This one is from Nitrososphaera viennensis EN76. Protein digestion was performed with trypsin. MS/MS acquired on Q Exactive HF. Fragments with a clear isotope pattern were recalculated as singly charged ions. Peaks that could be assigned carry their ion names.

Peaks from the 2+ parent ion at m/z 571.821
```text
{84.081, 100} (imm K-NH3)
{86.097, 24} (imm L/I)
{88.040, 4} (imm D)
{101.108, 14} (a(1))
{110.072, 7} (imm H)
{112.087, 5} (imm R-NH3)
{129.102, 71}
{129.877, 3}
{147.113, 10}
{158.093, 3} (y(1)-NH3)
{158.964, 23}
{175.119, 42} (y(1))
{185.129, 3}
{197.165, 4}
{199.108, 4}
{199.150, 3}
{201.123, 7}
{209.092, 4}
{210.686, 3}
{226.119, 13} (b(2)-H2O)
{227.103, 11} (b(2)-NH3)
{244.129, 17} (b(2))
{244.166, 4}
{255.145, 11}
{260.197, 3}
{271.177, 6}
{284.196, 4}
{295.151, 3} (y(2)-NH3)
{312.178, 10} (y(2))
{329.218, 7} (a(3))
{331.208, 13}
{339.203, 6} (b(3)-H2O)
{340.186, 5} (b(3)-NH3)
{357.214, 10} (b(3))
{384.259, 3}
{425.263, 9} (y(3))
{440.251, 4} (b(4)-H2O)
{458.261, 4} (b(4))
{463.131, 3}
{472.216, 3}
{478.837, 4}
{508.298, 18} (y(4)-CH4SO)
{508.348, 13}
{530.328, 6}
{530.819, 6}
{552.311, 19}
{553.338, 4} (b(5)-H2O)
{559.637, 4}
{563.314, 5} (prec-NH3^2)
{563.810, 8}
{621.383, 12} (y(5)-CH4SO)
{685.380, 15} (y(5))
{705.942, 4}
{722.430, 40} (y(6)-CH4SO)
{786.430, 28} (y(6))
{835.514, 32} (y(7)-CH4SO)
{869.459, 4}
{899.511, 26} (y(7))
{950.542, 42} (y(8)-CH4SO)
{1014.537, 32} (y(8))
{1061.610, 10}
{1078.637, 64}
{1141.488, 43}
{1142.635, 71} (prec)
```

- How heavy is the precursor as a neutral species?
  Take the m/z, subtract 1.00728, multiply what remains by 2, and you get 1141.627 Da.

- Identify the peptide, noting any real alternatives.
  1. KDITLM(ox)IHR - firm, 99%

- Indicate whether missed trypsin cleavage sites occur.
  Total missed: 1 (after K1).

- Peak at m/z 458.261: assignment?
  Peak m/z 458.261 -> b(4): the first 4 residues (KDIT), charge 1+.

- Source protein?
  Heat-shock protein Hsp21 (hsp21, A0A060HNM8), residues 51 to 59.

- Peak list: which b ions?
  b2, b3 and b4.